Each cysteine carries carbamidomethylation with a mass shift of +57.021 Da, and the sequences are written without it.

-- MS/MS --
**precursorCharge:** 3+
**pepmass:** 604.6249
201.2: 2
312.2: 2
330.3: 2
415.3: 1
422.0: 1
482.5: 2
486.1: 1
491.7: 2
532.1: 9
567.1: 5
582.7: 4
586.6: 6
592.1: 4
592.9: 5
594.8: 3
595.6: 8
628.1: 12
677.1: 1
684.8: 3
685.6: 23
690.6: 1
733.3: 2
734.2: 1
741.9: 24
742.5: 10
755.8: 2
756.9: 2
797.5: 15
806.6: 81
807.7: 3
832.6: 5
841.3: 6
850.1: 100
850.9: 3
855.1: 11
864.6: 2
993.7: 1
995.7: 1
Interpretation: ISELDFK(+8)ENECHFK(+8)
Match confidence: secure
Mods: a heavy SILAC label on K7 and a heavy SILAC label on K14 | Molecular formula: C67[13C]12H118N16[15N]4O26S | Calculated monoisotopic mass: 1810.8531 Da | Precursor mass error: -0.1 ppm | Bond coverage: 6 of 13 | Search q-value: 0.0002 | Organism: Staphylococcus aureus | Neutral mass: 1810.853 Da | Residues whose order the peaks leave open: F6-H12, F13-K14
Peak identities: b2 = 201.2; b3-H2O = 312.2; y12-H2O+++ = 532.1; y13+++ = 567.1; y9++ = 628.1; y10++ = 685.6; y11++ = 741.9; b12++ = 755.8; y12-H2O++ = 797.5; y12++ = 806.6; y13++ = 850.1

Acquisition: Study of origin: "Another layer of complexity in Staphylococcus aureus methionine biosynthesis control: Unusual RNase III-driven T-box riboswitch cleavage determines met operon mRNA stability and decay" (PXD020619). Organism(s): Staphylococcus aureus subsp. aureus str. Newman. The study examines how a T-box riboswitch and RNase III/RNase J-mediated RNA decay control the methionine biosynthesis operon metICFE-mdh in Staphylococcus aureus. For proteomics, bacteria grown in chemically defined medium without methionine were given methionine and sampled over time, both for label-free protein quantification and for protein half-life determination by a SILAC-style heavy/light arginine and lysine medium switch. Experimental condition: strain: Newman; material: cells; medium: chemically defined medium without methionine; treatment: methionine addition after methionine deprivation; dose: 10 mM methionine. Digested with trypsin. The fragment scans are low resolution (about ±0.5 m/z).